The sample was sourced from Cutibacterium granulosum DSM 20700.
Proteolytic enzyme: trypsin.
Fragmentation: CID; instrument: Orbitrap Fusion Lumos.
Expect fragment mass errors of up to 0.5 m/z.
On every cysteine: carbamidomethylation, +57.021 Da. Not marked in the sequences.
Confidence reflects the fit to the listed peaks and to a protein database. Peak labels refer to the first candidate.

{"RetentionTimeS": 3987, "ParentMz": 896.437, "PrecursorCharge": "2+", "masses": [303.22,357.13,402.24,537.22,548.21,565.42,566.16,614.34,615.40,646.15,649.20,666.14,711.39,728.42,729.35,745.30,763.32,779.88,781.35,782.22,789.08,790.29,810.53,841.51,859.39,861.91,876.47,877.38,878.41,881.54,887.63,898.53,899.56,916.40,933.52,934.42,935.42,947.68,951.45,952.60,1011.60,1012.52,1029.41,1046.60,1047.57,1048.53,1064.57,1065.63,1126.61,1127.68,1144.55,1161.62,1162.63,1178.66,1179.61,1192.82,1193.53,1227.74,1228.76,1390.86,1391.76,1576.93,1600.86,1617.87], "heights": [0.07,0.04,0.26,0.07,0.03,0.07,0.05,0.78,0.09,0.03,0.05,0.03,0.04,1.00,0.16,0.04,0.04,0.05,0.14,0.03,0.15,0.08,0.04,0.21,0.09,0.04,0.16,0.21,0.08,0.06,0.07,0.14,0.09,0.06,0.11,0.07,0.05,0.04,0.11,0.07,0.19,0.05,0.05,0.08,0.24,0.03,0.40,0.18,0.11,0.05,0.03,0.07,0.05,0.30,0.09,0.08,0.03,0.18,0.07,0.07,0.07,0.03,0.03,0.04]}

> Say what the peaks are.
402.24 [b3 or y3], 537.22 [a4], 548.21 [b4-NH3], 565.42 [b4], 614.34 [y5], 615.40 [y5 iso1], 649.20 [b5-NH3], 711.39 [y6-NH3], 728.42 [y6], 729.35 [y6 iso1], 763.32 [b6-H2O], 781.35 [b6], 782.22 [b6 iso1], 789.08 [y13(2+)], 841.51 [y7], 876.47 [b7-H2O], 877.38 [b7-NH3], 878.41 [b7-NH3 iso1], 881.54 [y8-NH3], 887.63 [precursor-H2O(2+)], 898.53 [y8], 899.56 [y8 iso1], 933.52 [b8-H2O], 951.45 [b8], 952.60 [b8 iso1], 1011.60 [y9], 1012.52 [y9 iso1], 1046.60 [b9-H2O], 1047.57 [b9-NH3], 1048.53 [b9-NH3 iso1], 1064.57 [b9], 1065.63 [b9 iso1], 1126.61 [y10], 1127.68 [y10 iso1], 1161.62 [b10-NH3], 1162.63 [b10-NH3 iso1], 1178.66 [b10], 1179.61 [b10 iso1], 1227.74 [y11], 1228.76 [y11 iso1], 1576.93 [y13], 1600.86 [b14-NH3], 1617.87 [b14]

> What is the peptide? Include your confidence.
#1 TNWYTDLGINPDNLR | 0.99

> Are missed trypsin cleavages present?
No, none.

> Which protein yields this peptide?
Glycine--tRNA ligase (glyQS, U1GP05), residues 238 to 252.

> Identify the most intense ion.
Peak at m/z 728.42, assigned y6: the last 6 residues (NPDNLR), charge 1+.